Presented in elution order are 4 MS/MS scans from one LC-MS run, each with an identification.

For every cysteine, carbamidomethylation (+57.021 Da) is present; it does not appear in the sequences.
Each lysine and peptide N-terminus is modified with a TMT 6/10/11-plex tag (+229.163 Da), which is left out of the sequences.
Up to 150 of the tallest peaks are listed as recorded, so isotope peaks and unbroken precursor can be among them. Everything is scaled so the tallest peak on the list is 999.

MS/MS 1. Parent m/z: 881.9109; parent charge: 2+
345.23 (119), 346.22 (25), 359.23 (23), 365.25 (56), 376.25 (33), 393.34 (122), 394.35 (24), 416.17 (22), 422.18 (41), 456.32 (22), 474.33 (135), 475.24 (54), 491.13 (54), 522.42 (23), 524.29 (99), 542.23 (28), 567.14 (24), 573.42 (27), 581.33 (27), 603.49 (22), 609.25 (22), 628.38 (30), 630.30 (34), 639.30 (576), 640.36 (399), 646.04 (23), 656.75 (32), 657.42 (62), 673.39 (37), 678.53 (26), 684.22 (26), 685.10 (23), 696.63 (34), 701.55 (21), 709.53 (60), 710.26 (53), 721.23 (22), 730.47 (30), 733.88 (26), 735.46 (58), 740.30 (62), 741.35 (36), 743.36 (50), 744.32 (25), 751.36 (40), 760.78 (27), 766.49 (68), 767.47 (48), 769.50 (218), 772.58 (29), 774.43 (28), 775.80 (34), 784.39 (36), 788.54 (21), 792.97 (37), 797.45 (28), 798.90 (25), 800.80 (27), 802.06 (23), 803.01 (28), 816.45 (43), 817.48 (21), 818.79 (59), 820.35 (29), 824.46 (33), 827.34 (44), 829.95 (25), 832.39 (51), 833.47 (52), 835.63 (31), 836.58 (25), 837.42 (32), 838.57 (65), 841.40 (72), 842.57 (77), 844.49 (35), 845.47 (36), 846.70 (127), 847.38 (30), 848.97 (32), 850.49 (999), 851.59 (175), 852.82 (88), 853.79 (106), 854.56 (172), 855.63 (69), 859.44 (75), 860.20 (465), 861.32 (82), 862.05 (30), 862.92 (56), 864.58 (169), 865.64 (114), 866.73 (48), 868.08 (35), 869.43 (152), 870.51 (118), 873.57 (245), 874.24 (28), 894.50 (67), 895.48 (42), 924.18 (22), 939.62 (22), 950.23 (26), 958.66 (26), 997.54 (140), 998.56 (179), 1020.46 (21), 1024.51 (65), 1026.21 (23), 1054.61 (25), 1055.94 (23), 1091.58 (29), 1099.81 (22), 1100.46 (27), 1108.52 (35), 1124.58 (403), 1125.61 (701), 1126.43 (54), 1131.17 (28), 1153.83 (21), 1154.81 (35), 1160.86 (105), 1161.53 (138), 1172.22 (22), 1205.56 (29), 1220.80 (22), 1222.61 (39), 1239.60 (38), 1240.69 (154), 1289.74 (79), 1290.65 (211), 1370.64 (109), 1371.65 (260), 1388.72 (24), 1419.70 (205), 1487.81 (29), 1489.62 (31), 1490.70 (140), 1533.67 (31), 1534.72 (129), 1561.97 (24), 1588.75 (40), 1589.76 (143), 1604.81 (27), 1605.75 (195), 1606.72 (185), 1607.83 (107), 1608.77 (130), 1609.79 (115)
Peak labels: y3 at 345.23; a1 at 365.25; b1 at 393.34; b1 isotope at 394.35; y4-H2O at 456.32; y4 at 474.33; y4 isotope at 475.24; b2 at 524.29; y5 at 603.49; b3 at 639.30; b4 at 740.30; b4 isotope at 741.35; y6 at 766.49; a5 at 841.40; b5 at 869.43; y7 at 894.50; y7 isotope at 895.48; b6 at 997.54; y9 at 1124.58; y10-NH3 at 1222.61; y10 at 1239.60; y11 at 1370.64; b10 at 1489.62; b11 at 1588.75
Leading candidate: YMDTEQYEEAVR
Match probability: 0.99
Modified residues: only the fixed ones | Backbone bonds with an ion: 11 of 11 | Protein: DnaJ homolog subfamily C member 7 (DNAJC7, Q99615) | Organism: Homo sapiens

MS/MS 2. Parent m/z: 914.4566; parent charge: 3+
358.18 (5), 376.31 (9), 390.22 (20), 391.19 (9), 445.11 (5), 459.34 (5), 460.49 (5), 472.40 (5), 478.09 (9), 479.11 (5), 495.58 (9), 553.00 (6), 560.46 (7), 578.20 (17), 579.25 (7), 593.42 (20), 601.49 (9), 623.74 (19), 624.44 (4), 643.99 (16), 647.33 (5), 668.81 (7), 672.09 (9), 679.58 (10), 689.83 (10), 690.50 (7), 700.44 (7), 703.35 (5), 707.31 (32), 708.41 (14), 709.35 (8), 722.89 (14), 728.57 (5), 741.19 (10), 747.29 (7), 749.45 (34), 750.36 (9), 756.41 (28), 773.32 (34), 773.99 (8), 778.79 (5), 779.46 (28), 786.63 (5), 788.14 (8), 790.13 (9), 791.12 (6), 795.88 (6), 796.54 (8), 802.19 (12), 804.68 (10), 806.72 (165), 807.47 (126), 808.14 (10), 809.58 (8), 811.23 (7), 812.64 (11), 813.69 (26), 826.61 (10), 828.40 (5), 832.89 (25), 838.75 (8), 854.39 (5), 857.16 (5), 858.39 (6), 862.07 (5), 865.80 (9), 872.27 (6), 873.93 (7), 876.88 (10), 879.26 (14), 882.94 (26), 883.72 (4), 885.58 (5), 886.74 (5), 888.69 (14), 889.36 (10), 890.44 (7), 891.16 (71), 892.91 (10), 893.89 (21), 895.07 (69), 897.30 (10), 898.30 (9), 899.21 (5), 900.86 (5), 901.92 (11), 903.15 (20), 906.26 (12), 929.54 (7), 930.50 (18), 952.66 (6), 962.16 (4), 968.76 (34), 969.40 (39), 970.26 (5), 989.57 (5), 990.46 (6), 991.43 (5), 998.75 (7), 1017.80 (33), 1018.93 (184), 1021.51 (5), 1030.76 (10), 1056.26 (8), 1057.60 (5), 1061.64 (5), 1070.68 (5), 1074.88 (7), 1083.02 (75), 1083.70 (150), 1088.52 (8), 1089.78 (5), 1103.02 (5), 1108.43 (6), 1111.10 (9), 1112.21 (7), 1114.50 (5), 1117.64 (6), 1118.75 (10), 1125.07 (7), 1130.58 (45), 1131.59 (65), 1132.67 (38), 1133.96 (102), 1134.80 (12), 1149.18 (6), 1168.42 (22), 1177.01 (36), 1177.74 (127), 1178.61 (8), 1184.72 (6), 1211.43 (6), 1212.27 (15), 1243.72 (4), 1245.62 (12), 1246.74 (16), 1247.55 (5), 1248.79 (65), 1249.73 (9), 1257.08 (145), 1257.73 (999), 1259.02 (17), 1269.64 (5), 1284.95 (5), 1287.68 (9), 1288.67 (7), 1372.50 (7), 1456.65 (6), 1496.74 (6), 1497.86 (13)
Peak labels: y6 at 707.31; y6 isotope at 708.41; b13++ at 806.72; b16++ at 968.76; y10 at 1130.58; y20-NH3++ at 1133.96; b20++ at 1177.01; b21++ at 1257.08
Leading candidate: DGGPQGFTQQPLRPNLVETSCPN
Match probability: 0.99
Modified residues: only the fixed ones | Backbone bonds with an ion: 5 of 22 | Protein: Dipeptidyl peptidase 8 (DPP8, Q6V1X1) | Organism: Homo sapiens

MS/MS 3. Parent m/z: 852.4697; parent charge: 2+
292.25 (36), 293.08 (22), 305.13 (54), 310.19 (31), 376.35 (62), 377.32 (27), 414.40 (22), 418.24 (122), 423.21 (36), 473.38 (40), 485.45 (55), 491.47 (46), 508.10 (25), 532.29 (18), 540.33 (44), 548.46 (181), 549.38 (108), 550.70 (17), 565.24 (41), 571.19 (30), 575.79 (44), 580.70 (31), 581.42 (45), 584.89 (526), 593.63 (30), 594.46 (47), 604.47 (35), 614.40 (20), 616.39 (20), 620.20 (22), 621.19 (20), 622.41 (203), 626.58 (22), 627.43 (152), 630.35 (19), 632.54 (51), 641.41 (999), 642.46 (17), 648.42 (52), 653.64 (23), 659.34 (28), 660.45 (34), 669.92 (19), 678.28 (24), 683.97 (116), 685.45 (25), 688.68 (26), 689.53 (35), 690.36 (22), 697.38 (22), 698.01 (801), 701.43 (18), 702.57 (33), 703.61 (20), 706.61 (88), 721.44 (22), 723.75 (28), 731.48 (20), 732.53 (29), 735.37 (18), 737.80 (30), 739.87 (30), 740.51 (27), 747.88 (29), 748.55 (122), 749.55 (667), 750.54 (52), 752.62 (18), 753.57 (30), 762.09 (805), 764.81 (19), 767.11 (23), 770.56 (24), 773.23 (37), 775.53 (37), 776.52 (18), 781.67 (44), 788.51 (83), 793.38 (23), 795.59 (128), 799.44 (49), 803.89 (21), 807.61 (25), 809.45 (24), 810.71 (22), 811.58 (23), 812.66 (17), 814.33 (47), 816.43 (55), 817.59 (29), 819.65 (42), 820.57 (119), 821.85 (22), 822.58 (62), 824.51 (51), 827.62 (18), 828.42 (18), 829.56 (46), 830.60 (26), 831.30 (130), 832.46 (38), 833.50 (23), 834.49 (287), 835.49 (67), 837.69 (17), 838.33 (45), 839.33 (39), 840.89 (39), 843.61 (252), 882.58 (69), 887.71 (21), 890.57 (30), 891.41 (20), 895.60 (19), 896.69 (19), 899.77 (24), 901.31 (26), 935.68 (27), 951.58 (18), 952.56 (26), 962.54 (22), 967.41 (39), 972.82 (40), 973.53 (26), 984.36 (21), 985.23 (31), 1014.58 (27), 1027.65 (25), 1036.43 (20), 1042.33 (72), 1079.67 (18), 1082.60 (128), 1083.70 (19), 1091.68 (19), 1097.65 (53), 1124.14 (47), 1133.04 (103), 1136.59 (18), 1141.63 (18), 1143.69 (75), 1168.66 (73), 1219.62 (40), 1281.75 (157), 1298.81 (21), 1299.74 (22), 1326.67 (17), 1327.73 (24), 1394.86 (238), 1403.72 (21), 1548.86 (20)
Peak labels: y2 at 310.19; b2 at 414.40; y3 at 423.21; b3 at 485.45; b9++ at 584.89; a4 at 594.46; b4-H2O at 604.47; b4 at 622.41; b10++ at 641.41; b11++ at 698.01; b12++ at 762.09; precursor-H2O++ at 843.61; b6 at 882.58; b7-H2O at 951.58; y9 at 1082.60; y9 isotope at 1083.70; b8 at 1097.65; b9 at 1168.66; y10 at 1219.62; b10 at 1281.75; b11 at 1394.86; y12 at 1403.72
Leading candidate: AIAHPYSQALIQY
Match probability: 0.99
Modified residues: only the fixed ones | Backbone bonds with an ion: 10 of 12 | Protein: Transcription elongation factor SPT6 (SUPT6H, Q7KZ85) | Organism: Homo sapiens

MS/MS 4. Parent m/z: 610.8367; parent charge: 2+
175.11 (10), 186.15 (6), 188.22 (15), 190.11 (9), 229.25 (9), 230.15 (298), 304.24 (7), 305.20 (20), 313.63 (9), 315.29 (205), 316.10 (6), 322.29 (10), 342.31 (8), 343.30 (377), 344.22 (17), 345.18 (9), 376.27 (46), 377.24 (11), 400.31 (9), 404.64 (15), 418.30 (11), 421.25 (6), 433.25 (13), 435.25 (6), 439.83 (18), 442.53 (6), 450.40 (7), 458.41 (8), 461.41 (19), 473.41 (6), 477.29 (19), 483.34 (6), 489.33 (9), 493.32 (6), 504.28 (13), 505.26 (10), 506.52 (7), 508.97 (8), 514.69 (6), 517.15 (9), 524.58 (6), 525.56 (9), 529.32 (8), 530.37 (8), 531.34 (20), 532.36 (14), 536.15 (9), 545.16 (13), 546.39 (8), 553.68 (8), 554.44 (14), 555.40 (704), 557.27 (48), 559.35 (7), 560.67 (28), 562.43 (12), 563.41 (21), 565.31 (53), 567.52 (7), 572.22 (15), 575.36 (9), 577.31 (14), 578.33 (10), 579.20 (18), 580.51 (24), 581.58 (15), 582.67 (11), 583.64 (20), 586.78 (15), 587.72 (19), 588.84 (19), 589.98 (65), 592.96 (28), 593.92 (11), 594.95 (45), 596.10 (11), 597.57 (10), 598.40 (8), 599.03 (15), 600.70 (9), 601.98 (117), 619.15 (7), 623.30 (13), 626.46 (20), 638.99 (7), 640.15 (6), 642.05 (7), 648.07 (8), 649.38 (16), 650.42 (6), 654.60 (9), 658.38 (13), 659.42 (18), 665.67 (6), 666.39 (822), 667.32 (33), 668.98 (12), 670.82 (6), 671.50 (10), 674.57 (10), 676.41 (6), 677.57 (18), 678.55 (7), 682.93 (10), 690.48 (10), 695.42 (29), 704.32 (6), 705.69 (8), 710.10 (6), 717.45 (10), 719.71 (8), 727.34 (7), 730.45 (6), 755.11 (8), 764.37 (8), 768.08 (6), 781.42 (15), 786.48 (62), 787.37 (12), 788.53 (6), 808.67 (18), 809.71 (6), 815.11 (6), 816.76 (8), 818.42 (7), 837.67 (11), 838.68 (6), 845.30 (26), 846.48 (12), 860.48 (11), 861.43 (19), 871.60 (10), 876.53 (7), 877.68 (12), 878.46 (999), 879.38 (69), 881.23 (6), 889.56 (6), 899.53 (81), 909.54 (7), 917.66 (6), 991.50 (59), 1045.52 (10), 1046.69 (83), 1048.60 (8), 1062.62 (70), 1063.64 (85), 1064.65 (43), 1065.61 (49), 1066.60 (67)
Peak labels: y2-NH3 at 305.20; a1 at 315.29; b1 at 343.30; b3 at 555.40; precursor-H2O++ at 601.98; y5 at 666.39; y5 isotope at 667.32; b5 at 786.48; b5 isotope at 787.37; y7 at 878.46; y7 isotope at 879.38; b6 at 899.53; b7 at 1046.69
Leading candidate: IPDACLFR
Match probability: 0.99
Modified residues: only the fixed ones | Backbone bonds with an ion: 5 of 7 | Protein: Mediator of RNA polymerase II transcription subunit 13-like (MED13L, Q71F56) | Organism: Homo sapiens

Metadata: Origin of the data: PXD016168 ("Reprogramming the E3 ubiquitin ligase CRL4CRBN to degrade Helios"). The biological source of the sample is Homo sapiens. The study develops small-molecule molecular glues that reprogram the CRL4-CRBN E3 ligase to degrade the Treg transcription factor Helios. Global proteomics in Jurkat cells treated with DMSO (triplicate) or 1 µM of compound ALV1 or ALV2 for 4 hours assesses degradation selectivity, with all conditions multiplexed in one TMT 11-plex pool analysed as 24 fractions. Recorded for this sample: run type: fraction series; strain: Jurkat; material: cells; health: T-cell acute lymphoblastic leukemia cell line; time: 4 hours; tmt channels: vehicle (DMSO) x3, ALV1 1 µM, ALV2 1 µM; fraction: 14. Enzyme used for proteolysis: trypsin. For these measurements the instrument was Orbitrap Fusion Lumos and fragmentation was done by CID. Expect fragment mass errors of up to 0.5 m/z.